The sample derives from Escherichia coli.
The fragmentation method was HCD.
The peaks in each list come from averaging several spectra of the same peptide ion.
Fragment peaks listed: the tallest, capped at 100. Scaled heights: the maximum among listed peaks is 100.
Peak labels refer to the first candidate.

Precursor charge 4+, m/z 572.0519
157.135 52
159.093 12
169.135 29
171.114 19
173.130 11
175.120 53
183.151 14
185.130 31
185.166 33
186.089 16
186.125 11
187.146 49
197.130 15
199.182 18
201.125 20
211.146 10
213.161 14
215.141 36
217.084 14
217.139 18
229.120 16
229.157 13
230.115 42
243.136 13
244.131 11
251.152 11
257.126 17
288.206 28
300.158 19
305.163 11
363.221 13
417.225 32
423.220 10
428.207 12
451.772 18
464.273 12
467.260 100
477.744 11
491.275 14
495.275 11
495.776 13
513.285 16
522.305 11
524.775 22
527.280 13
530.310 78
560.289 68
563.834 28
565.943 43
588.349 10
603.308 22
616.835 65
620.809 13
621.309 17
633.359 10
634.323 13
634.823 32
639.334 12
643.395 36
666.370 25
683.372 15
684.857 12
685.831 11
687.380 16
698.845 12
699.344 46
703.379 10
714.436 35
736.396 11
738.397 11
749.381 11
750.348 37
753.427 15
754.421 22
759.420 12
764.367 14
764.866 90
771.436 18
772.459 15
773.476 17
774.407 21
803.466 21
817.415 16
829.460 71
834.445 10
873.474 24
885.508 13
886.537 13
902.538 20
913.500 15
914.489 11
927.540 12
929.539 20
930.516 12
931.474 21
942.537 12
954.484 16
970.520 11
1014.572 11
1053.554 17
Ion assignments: 159.09 imm(W); 175.12 y1; 217.14 a2; 300.16 internal IAD; 467.26 y7 2+; 477.74 b8 2+; 524.78 y8 2+; 527.28 b9 2+; 560.29 y9 2+; 616.84 y10 2+; 639.33 b5; 666.37 y11 2+; 738.40 b6; 774.41 y13 2+; 817.42 y6-NH3; 834.45 y6; 954.48 b8; 1053.55 b9
Assignment: LMKHEVSEVIADVPWGYRR (firm, 99%)
Calculated monoisotopic mass: 2284.1787 Da
Intensity explained: 23%
Cleavages seen: 9 of 18
Residues whose order the peaks leave open: L1-E5, S7-E8, P14-R18